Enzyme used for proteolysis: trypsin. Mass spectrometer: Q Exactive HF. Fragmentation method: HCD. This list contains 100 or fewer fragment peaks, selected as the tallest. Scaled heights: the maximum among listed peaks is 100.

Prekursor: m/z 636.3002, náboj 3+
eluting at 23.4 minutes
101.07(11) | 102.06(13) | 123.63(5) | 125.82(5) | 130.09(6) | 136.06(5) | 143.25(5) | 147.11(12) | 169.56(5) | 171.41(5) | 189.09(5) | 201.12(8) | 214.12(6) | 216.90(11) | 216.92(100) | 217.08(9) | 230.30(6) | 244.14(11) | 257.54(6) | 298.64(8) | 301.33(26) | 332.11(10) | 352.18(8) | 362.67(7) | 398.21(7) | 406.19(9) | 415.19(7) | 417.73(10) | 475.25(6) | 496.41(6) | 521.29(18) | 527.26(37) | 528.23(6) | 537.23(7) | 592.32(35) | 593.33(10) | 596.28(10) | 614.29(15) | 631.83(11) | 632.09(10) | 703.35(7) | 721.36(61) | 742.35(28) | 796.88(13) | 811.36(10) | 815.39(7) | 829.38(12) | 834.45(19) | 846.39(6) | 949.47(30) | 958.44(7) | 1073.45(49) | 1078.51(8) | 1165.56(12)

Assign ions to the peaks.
{"y(1)": 147.11, "y(4)": 521.29, "y(5)": 592.32, "y(6)": 721.36, "y(7)": 834.45, "y(7)++": 417.73, "y(8)": 949.47, "y(8)++": 475.25, "y(9)": 1078.51, "y(10)": 1165.56, "b(2)": 244.14, "b(4)": 398.21, "b(5)": 527.26, "b(6)": 614.29, "b(7)": 742.35, "b(8)": 829.38, "b(8)++": 415.19, "b(9)": 958.44, "b(10)": 1073.45, "b(10)++": 537.23, "b(15)++": 815.39, "y(1)-NH3": 130.09, "y(6)-H2O": 703.35, "y(6)-H2O++": 352.18, "b(6)-H2O": 596.28, "b(6)-H2O++": 298.64, "b(7)-H2O++": 362.67, "b(8)-H2O": 811.36, "b(8)-H2O++": 406.19, "b(10)-H2O++": 528.23, "ES-CO internal": 189.09, "ES internal": 217.08, "SED internal": 332.11, "imm(Q)": 101.07, "imm(E)": 102.06}

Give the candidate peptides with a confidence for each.
RSPGESQSEDIEASRMK
Posterior probability: 99%
Other contenders: none close

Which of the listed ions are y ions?
y1, y4, y5, y6, y7, y8, y9 and y10.

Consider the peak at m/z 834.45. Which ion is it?
m/z 834.45 is labelled y(7), which refers to the last 7 residues (IEASRMK), charge 1+.

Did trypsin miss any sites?
Missed sites: 2, after R1 and R15.